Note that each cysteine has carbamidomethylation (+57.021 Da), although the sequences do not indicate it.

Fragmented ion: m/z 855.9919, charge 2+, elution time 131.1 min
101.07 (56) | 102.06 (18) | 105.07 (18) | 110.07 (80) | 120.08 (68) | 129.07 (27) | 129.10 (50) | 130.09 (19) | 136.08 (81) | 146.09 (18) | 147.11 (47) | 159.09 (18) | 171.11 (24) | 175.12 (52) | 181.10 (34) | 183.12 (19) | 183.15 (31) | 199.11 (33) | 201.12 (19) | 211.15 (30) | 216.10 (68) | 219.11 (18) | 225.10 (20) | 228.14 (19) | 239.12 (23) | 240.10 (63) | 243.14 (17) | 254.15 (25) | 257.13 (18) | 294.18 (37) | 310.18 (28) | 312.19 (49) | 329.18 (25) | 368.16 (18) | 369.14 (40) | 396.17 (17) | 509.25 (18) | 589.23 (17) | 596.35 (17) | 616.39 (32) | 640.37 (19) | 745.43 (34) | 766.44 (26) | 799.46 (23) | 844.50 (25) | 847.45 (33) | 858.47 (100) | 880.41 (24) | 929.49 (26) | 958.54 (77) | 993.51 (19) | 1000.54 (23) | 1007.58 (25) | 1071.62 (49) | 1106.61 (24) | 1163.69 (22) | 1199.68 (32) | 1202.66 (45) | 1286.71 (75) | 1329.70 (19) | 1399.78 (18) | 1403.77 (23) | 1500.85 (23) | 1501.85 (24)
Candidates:
- LPTLSQINVEGISALR [99%]
Molecular formula: C75H131N21O24; Monoisotopic mass: 1709.9676 Da; Precursor mass error: +1.0 ppm; Explained intensity: 34%; Cleavages seen: 11 of 15; Protein: Carboxylic ester hydrolase (CAALFM_C203140CA, A0A1D8PGT1); Organism: Candida albicans; Precursor neutral mass: 1709.969 Da; Residues whose order the peaks leave open: G11-L15
Marked peaks: 101.07 is Q immonium, 102.06 is E immonium, 175.12 is y1, 183.15 is a2, 211.15 is b2, 294.18 is b3-H2O, 312.19 is b3, 329.18 is LSQ internal, 616.39 is y6, 640.37 is b6, 745.43 is y7, 799.46 is y15 2+, 844.50 is y8, 958.54 is y9, 1071.62 is y10, 1199.68 is y11, 1286.71 is y12, 1399.78 is y13, 1500.85 is y14, 1501.85 is y14 isotope

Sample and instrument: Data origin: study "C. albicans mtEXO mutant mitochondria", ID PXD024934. Species sampled: Candida albicans. The study examines how loss of the main mitochondrial RNA-degrading complex (mtEXO) changes the mitochondrial proteome of Candida albicans. Proteins from mitochondria isolated from mutant and control strains were compared by LC-MS/MS. Cleaved with trypsin. Peptides were fragmented with HCD and the spectra were recorded on LTQ Orbitrap Elite.